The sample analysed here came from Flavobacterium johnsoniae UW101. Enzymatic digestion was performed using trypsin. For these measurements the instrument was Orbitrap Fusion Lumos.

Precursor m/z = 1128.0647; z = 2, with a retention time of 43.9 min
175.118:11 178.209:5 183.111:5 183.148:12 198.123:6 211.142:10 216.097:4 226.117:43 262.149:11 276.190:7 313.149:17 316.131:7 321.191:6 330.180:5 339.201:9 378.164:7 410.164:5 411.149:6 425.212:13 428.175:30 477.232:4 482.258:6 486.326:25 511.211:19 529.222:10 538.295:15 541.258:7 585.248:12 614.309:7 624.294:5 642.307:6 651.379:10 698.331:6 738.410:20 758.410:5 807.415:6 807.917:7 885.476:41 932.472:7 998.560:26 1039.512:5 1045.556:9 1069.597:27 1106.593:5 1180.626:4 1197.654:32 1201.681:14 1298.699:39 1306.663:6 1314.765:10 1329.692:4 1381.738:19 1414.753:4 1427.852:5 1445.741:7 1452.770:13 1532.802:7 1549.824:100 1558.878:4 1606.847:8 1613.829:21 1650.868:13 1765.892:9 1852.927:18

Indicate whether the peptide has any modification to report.
Yes, as follows: oxidation on M9.

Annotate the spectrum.
y_1 +R 175.12
y_2 +S 262.15
y_3 +Y 425.21
y_4 +L 538.30
y_5 +L 651.38
y_6 +S 738.41
y_7 +F 885.48
y_8 +I 998.56
y_9 +A 1069.60
y_10 +Q 1197.65
y_11 +T 1298.70
y_12 +M(ox) 1445.74
y_14 +PA 1613.83
y_14++ 807.42
b_2 +IP 211.14
b_3 +Q 339.20
b_5 +SD 541.26
b_6 +T 642.31
y_10-NH3 1180.63
y_12-CH4SO 1381.74
y_13-CH4SO 1452.77
y_14-CH4SO 1549.82
y_15-CH4SO 1650.87
y_16-CH4SO 1765.89
y_17-CH4SO 1852.93
b_3-H2O 321.19
b_6-H2O 624.29
b_13-CH4SO 1306.66
a_2 183.15
a_6 614.31
internal-PQS 313.15
internal-PAM(ox) 316.13
internal-PQSD 428.18
internal-PQSDT 529.22
y_14++ 13C 807.92

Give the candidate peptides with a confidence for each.
IPQSDTPAM(ox)TQAIFSLLYSR
ID confidence: very strong